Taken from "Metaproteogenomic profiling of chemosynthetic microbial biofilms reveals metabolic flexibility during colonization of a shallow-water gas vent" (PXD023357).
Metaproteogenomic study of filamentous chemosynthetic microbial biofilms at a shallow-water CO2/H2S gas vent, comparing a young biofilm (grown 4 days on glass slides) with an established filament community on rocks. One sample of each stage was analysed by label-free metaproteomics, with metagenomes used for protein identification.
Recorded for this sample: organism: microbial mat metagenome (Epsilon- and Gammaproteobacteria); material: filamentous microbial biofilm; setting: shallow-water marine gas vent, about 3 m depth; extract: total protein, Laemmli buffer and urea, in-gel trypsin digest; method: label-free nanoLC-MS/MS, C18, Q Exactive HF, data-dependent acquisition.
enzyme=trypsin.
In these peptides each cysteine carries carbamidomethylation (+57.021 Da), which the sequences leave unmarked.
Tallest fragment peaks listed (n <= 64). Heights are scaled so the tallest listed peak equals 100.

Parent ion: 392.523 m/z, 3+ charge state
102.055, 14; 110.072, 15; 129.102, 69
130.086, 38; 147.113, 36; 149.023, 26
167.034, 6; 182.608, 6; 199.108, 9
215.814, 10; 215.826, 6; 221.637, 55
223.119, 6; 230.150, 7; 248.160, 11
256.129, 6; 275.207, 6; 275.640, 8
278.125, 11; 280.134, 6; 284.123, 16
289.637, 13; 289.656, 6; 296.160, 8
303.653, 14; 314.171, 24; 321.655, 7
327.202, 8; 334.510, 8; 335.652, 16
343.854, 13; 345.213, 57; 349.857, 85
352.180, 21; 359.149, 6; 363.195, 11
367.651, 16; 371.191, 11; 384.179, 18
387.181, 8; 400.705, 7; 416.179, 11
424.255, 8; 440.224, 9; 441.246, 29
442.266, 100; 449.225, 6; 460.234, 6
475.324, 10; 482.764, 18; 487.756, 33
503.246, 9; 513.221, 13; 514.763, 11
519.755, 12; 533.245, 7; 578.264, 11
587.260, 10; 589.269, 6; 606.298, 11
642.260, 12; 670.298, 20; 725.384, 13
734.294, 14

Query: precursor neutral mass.
1174.547 Da [(m/z − 1.00728) × 3].

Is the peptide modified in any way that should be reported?
Yes, it is modified: oxidation on M1 and oxidation on M2.

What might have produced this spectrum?
M[Oxidation]M[Oxidation]RPGEPPTK (prob. 99%)

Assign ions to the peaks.
y_4 442.266; y_1-H2O 129.102; y_3 345.213; y_4²⁺ 221.637; y_1-NH3 130.086; y_1 147.113; y_8²⁺ 441.246; b_6-CH4SO 670.298; y_9-CH4SO²⁺ 482.764; internal-PGE 284.123; b_6²⁺ 367.651; b_6 734.294; E immonium 102.055; y_7 725.384; b_7²⁺ 416.179; y_2 248.160; p-CH4SO³⁺ 371.191; y_9²⁺ 514.763; y_7²⁺ 363.195; internal-RPGE 440.224; y_4-H2O 424.255; internal-PPT 296.160; y_3-H2O 327.202; b_3-CH4SO 387.181; y_2-H2O 230.150